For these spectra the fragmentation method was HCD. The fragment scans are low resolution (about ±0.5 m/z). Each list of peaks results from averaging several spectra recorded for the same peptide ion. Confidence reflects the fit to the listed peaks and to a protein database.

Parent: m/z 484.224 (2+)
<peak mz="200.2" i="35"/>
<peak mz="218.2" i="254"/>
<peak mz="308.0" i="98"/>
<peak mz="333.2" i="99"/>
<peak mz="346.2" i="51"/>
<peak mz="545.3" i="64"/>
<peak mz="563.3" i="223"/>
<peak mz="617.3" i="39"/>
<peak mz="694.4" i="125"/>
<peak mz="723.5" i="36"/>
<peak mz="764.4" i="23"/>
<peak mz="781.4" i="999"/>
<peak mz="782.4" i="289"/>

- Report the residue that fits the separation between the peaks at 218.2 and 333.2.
  The gap is 115.0, which matches aspartate (D), residue mass 115.0.

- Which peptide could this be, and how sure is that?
  SVSMETDAK (confidence 0.99)

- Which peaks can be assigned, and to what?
  200.2 [y2-H2O+], 218.2 [y2+], 333.2 [y3+], 545.3 [y5-H2O+], 563.3 [y5+], 617.3 [b6-H2O+], 694.4 [y6+], 764.4 [y7-NH3+], 781.4 [y7+], 782.4 [y7+ isotope]

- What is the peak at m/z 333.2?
  The ion observed at m/z 333.2 is y3+. It represents the last 3 residues (DAK), charge 1+.

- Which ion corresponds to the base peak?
  m/z 781.4: y7+, the last 7 residues (SMETDAK), charge 1+.